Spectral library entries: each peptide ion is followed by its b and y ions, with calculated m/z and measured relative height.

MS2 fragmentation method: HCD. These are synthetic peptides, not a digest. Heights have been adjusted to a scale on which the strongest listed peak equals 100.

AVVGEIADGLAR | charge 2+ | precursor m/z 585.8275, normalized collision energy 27
peak(171.11, 72) "b2";
peak(175.12, 16) "y1";
peak(270.18, 21) "b3";
peak(327.20, 9) "b4";
peak(456.25, 19) "b5";
peak(500.77, 40) "y10++";
peak(531.29, 26) "y5";
peak(602.33, 66) "y6";
peak(715.41, 40) "y7";
peak(844.45, 19) "y8";
peak(901.47, 100) "y9";
peak(1000.54, 43) "y10"

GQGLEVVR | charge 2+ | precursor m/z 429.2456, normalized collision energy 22
peak(175.12, 5) "y1";
peak(186.09, 40) "b2";
peak(243.11, 9) "b3";
peak(274.19, 6) "y2";
peak(336.71, 3) "y6++";
peak(356.19, 4) "b4";
peak(373.26, 10) "y3";
peak(400.73, 3) "y7++";
peak(485.24, 2) "b5";
peak(502.30, 26) "y4";
peak(615.38, 9) "y5";
peak(672.40, 100) "y6"

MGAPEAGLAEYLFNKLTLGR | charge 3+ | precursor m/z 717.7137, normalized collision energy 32
peak(175.12, 15) "y1";
peak(189.07, 70) "b2";
peak(260.11, 38) "b3";
peak(446.27, 19) "y4";
peak(559.36, 26) "y5";
peak(612.86, 13) "y10++";
peak(712.90, 35) "y12++";
peak(797.95, 58) "y14++";
peak(801.49, 25) "y7";
peak(833.47, 85) "y15++";
peak(897.99, 52) "y16++";
peak(946.52, 100) "y17++";
peak(948.56, 46) "y8";
peak(1010.55, 24) "y19++";
peak(1061.65, 22) "y9";
peak(1224.71, 24) "y10";
peak(1353.75, 20) "y11";
peak(1424.79, 15) "y12"

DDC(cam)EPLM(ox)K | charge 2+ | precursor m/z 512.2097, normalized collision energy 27
peak(147.11, 17) "y1";
peak(231.06, 28) "b2";
peak(294.15, 15) "y2";
peak(391.09, 23) "b3";
peak(397.18, 44) "y6++";
peak(407.23, 6) "y3";
peak(454.70, 6) "y7++";
peak(504.29, 100) "y4";
peak(520.13, 9) "b4";
peak(617.19, 2) "b5";
peak(633.33, 33) "y5";
peak(793.36, 36) "y6";
peak(877.31, 3) "b7"

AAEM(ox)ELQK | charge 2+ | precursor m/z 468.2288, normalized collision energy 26
peak(143.08, 54) "b2";
peak(147.11, 36) "y1";
peak(272.12, 8) "b3";
peak(275.17, 16) "y2";
peak(388.26, 14) "y3";
peak(397.19, 13) "y6++";
peak(419.16, 4) "b4";
peak(432.71, 34) "y7++";
peak(517.30, 22) "y4";
peak(548.20, 7) "b5";
peak(661.29, 6) "b6";
peak(664.33, 46) "y5";
peak(789.34, 5) "b7";
peak(793.38, 100) "y6";
peak(864.41, 24) "y7"

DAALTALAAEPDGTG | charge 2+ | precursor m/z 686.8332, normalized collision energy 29
peak(177.09, 8) "y2";
peak(187.07, 20) "b2";
peak(234.11, 3) "y3";
peak(258.11, 42) "b3";
peak(371.19, 8) "b4";
peak(446.19, 100) "y5";
peak(472.24, 11) "b5";
peak(543.28, 23) "b6";
peak(575.23, 9) "y6";
peak(646.27, 4) "y7";
peak(656.36, 12) "b7";
peak(717.30, 10) "y8";
peak(727.40, 10) "b8";
peak(798.44, 8) "b9";
peak(830.39, 4) "y9";
peak(901.43, 2) "y10";
peak(927.48, 4) "b10"